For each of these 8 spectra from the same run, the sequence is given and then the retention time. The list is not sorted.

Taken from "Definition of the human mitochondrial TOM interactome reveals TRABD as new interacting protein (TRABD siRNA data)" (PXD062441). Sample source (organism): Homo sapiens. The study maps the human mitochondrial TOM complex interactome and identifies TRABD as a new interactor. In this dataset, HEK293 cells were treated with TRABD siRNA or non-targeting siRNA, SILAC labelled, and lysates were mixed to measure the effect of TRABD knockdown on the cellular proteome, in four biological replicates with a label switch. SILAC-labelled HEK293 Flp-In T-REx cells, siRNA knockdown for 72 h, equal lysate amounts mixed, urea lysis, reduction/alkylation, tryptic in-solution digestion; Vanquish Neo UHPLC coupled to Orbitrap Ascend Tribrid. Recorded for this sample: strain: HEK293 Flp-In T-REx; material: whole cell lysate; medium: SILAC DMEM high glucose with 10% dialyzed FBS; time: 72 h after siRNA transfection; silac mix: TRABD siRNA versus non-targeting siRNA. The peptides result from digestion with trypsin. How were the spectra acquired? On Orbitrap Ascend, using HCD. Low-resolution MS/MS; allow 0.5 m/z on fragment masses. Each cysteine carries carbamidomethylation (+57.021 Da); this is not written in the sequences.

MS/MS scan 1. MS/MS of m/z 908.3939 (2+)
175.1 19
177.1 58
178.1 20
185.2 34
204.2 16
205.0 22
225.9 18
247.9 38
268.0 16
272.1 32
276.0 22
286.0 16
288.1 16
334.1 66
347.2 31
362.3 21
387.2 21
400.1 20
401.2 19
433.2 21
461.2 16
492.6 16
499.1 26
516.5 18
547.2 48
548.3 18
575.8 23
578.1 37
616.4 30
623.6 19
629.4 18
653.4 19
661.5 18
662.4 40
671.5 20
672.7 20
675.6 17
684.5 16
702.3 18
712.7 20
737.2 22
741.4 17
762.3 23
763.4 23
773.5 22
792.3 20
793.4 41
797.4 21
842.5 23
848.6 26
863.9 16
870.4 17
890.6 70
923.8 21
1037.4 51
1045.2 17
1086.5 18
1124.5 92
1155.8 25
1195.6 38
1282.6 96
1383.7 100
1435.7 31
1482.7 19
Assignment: FGEVTSASNCTDFQSR[+10.0083]
Reliability: 99%
Peak annotations: a2 = 177.1; y1 = 185.2; b2 = 205.0; y2 = 272.1; b3 = 334.1; y3 = 400.1; b4 = 433.2; y4 = 547.2; y4 M+1 = 548.3; y5 = 662.4; y8 = 1037.4; y9 = 1124.5; y10 = 1195.6; y11 = 1282.6; y12 = 1383.7; y13 = 1482.7
Recorded at 36.7 min

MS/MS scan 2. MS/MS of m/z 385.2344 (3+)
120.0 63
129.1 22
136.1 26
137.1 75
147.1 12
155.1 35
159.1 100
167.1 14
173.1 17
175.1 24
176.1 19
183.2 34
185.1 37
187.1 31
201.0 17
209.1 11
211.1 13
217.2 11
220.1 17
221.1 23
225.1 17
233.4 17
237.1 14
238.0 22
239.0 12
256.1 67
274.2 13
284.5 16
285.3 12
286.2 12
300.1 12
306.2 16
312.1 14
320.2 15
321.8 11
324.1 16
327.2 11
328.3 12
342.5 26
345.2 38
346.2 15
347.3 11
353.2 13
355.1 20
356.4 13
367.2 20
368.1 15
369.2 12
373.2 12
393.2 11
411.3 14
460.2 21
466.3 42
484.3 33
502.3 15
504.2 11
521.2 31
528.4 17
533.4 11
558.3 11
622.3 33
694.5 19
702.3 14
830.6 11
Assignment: SVHK[+8.0142]VEPITK[+8.0142]
Reliability: 99%
Peak annotations: y1-H2O = 137.1; y1 = 155.1; a2 = 159.1; y3^2+ = 185.1; b2 = 187.1; y2 = 256.1; b3-H2O = 306.2; b3 = 324.1; y3 = 369.2; b7^2+ = 393.2; b4 = 460.2; y4 = 466.3; y8^2+ = 484.3
Recorded at 16.0 min

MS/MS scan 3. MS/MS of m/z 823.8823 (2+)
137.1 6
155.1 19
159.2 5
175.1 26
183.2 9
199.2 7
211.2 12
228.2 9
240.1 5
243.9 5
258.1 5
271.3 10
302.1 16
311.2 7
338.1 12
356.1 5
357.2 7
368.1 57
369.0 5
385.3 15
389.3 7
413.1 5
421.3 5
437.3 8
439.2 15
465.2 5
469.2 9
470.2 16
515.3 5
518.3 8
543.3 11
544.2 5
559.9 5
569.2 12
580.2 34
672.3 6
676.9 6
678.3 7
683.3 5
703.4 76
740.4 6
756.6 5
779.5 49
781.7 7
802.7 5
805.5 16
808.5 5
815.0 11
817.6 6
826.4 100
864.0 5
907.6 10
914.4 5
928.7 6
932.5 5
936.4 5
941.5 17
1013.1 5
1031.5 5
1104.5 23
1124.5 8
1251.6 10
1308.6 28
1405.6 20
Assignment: AGLPGFYDPCVGEEK[+8.0142]
Reliability: 99%
Peak annotations: y1-H2O = 137.1; y1 = 155.1; a4 = 311.2; a5 = 368.1; y3 = 413.1; y4 = 470.2; a6 = 515.3; b6 = 543.3; b6 M+1 = 544.2; y5 = 569.2; a7 = 678.3; y12^2+ = 703.4; y14-H2O^2+ = 779.5; y7-H2O = 808.5; prec-H2O^2+ = 815.0; y7 = 826.4; y8 = 941.5; y9 = 1104.5; y10 = 1251.6; y11 = 1308.6; y12 = 1405.6
Recorded at 54.4 min

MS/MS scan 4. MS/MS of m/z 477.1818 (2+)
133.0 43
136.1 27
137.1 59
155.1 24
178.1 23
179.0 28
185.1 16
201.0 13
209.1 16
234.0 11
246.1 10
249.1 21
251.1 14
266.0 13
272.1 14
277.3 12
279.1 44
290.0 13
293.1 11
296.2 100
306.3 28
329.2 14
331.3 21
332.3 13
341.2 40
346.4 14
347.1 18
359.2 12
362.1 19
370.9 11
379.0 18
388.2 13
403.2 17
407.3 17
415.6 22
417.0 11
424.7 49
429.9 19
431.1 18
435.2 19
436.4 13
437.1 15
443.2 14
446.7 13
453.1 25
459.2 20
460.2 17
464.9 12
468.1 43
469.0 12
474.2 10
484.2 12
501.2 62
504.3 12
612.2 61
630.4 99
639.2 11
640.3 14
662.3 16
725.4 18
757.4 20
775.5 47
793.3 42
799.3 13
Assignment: CYECGEK[+8.0142]
Reliability: 99%
Peak annotations: a1 = 133.0; immonium Y = 136.1; y1-H2O = 137.1; y1 = 155.1; y4^2+ = 251.1; a2 = 296.2; y3 = 341.2; b3-H2O = 435.2; b3 = 453.1; prec-H2O^2+ = 468.1; y4-NH3 = 484.2; y4 = 501.2; y5 = 630.4; y6 = 793.3; b6 = 799.3
Recorded at 11.4 min

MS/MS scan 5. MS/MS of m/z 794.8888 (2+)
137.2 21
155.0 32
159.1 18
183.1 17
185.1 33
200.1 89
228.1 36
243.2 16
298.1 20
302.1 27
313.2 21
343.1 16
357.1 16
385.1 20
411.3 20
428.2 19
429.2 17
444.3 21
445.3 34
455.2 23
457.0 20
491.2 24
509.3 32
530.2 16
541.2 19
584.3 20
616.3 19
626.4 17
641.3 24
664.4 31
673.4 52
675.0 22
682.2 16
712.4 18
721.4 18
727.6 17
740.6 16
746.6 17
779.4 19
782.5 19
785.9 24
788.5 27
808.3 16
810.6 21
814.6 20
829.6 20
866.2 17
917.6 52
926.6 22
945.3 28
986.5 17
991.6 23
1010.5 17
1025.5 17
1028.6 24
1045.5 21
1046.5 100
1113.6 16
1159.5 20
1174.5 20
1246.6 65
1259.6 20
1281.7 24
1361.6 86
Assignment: NLDSLEEDLDFLR[+10.0083]
Reliability: 99%
Peak annotations: y1 = 185.1; a2 = 200.1; b2 = 228.1; y2 = 298.1; b3 = 343.1; y3 = 445.3; y5 = 673.4; prec-H2O^2+ = 785.9; y6 = 788.5; y7 = 917.6; y8 = 1046.5; y9 = 1159.5; y10 = 1246.6; y11 = 1361.6
Recorded at 68.2 min

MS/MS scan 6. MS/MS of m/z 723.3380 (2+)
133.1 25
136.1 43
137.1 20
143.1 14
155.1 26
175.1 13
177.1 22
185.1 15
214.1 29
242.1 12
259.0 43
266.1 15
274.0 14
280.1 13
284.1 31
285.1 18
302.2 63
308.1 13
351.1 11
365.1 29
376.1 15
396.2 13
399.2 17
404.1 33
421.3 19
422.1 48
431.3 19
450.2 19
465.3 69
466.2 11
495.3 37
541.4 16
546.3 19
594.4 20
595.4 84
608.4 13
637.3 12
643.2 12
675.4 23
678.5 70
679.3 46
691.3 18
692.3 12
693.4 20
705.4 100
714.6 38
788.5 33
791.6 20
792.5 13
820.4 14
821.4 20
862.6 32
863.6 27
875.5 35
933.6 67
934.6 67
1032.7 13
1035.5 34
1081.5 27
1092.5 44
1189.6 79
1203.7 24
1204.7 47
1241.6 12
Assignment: AANPGCSLEDFVR[+10.0083]
Reliability: 99%
Peak annotations: b2 = 143.1; y1 = 185.1; y2 = 284.1; y3 = 431.3; y4 = 546.3; y10^2+ = 595.4; y5 = 675.4; prec-H2O^2+ = 714.6; y6 = 788.5; y7 = 875.5; y8 = 1035.5; y9 = 1092.5; y10 = 1189.6
Recorded at 52.2 min

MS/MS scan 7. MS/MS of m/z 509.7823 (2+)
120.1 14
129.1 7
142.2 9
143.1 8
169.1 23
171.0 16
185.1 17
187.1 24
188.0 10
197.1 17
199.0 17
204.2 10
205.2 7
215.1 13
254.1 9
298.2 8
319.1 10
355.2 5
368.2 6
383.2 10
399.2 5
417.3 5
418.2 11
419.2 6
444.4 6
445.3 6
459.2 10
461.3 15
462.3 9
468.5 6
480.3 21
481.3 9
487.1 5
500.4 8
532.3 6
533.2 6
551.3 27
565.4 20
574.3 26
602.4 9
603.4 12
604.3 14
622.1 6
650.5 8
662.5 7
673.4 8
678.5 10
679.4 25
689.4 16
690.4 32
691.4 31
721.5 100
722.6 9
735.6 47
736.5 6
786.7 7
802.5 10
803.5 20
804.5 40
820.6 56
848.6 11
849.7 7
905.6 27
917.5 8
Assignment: TPVFIFER[+10.0083]
Reliability: 99%
Peak annotations: immonium F = 120.1; a2 = 171.0; y1 = 185.1; b2 = 199.0; b3 = 298.2; a4 = 417.3; y3-NH3 = 444.4; b4 = 445.3; y3 = 461.3; y4 = 574.3; y5 = 721.5; y5 M+1 = 722.6; y6-NH3 = 803.5; y6 = 820.6; y7 = 917.5
Recorded at 55.0 min

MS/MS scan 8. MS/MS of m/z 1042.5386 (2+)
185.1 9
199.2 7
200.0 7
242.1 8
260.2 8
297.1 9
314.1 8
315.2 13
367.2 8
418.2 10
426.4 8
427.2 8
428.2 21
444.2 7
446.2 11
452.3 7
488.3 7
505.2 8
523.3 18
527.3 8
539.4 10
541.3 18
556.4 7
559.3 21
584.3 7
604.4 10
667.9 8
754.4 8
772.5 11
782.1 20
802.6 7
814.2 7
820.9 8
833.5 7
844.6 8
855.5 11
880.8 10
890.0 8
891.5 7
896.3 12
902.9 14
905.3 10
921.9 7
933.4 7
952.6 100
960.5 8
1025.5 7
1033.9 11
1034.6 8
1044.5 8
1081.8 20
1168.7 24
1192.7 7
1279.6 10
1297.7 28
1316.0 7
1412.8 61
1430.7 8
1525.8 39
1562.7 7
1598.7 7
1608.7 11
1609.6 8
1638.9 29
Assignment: ASSSILIDESEPTTNIQIR[+10.0083]
Reliability: 99%
Peak annotations: y1 = 185.1; b4-H2O = 315.2; a5 = 418.2; y3 = 426.4; b5-H2O = 428.2; b5 = 446.2; y4 = 539.4; b6-H2O = 541.3; b6 = 559.3; y6 = 754.4; y7 = 855.5; y8 = 952.6; prec-H2O^2+ = 1033.9; y9 = 1081.8; y10 = 1168.7; y11-H2O = 1279.6; y11 = 1297.7; y12 = 1412.8; y13 = 1525.8; y14 = 1638.9
Recorded at 57.1 min